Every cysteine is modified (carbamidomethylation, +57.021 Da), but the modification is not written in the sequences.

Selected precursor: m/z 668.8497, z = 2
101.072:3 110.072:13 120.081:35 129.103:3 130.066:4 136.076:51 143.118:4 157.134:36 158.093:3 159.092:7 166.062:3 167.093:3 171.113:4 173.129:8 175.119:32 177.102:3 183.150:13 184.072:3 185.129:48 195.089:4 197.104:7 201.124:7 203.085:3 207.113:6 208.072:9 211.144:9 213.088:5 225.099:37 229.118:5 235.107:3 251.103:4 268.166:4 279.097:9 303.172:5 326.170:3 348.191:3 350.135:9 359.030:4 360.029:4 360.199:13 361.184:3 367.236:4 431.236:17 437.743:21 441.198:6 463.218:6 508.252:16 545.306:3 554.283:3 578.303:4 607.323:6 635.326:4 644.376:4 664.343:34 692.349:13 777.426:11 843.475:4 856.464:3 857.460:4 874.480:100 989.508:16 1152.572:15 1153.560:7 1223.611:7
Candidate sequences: {"IAYDPLGVFADR": "99%"}
Molecular formula: C62H93N15O18
Share of listed intensity explained: 71%
Bonds covered: 10 of 11
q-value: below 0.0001
Observed mass: 1335.685 Da
Labelled peaks: 175.119 y1 | 361.184 y3 | 508.252 y4 | 607.323 y5 | 664.343 y6 | 777.426 y7 | 874.480 y8 | 437.743 y8²⁺ | 989.508 y9 | 1152.572 y10 | 1223.611 y11 | 185.129 b2 | 348.191 b3 | 463.218 b4 | 158.093 y1-NH3 | 856.464 y8-H2O | 857.460 y8-NH3 | 157.134 a2 | 143.118 LG-CO internal | 171.113 LG internal | 183.150 PL-CO internal | 207.113 AY-CO internal | 211.144 PL internal | 213.088 DP internal | 235.107 AY internal | 251.103 YD-CO internal | 268.166 PLG internal | 279.097 YD internal | 326.170 DPL internal | 350.135 AYD internal | 367.236 PLGV internal | 120.081 imm(F) | 136.076 imm(Y)

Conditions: The analysed material came from Frankia alni ACN14a. The digestion used trypsin. Spectrometer: Q Exactive.